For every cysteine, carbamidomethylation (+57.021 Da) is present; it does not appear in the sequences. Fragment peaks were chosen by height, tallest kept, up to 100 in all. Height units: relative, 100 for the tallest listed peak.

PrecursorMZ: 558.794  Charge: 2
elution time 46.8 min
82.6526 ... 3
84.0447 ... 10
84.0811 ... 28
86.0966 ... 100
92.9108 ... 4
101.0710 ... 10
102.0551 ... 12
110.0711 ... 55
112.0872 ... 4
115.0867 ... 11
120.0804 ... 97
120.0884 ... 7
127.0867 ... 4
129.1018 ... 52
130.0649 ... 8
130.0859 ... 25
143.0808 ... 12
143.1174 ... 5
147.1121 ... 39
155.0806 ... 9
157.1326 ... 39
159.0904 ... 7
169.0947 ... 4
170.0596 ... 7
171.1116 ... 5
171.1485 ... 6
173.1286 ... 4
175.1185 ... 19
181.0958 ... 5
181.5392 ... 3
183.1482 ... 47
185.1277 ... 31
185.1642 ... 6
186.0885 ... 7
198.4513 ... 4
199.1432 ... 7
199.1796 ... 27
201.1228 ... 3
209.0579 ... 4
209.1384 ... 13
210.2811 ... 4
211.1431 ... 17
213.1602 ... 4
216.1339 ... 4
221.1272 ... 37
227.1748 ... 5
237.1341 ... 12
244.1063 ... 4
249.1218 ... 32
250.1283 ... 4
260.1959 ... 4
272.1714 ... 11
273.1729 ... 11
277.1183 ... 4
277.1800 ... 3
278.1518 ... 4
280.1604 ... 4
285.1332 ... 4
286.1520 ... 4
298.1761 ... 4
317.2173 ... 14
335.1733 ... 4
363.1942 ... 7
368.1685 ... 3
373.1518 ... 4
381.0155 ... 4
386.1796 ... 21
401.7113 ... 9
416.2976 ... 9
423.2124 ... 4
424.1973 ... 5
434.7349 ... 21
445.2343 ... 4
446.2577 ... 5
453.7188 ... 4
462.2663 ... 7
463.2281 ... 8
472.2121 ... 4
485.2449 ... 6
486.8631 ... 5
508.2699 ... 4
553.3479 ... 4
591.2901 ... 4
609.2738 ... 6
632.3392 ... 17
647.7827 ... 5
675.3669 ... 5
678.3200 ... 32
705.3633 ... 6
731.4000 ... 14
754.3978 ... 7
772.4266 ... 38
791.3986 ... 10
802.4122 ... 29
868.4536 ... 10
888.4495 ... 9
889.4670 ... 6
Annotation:
y1 +K: 147.1121
y2 +I: 260.1959
y3 +G: 317.2173
y4 +E: 446.2577
y5 +W: 632.3392
y6 +V: 731.4000
y7 +H: 868.4536
y7 2+: 434.7349
y8 2+ +F: 508.2699
b2 +TF: 249.1218
b3 +H: 386.1796
b4 +V: 485.2449
y1-H2O: 129.1018
y1-NH3: 130.0859
b3-H2O: 368.1685
a2: 221.1272
int(GI-CO): 143.1174
int(GI): 171.1116
int(HV-CO): 209.1384
int(HV): 237.1341
int(FH): 285.1332
int(VW): 286.1520
int(HVW): 423.2124
immonium E-H2O: 84.0447
immonium K-NH3: 84.0811
immonium L/I: 86.0966
immonium E: 102.0551
immonium H: 110.0711
immonium F: 120.0804
immonium W: 159.0904
Sequence: TFHVWEGIK
Probability: 99%
Modifications: none | Molecular formula: C54H77N13O13 | Calculated monoisotopic mass: 1115.5764 Da | Intensity explained: 52% | Bonds covered: 8 of 8 | Stretches of unproven order: none
Likely interfering peptide: LLPLSGAGAGMK (2+), giving b2 227.1748, y2 278.1518, y3 335.1733, y5 463.2281, y7 591.2901, y8 678.3200, y9 791.3986, y10 888.4495

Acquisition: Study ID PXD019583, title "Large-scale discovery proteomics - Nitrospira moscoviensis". The sample is from Nitrospira moscoviensis. Recorded for this sample: run type: fraction series; strain: M-1; genome: NZ_CP011801.1; material: cells; medium: NOB mineral salts medium with nitrite; setting: membrane bioreactor, steady state; extract: soluble protein fraction, high pH reversed-phase fractionated; fraction: high pH fraction 6. The peptides come from proteins digested with trypsin. Mass spectrometer used: Q Exactive.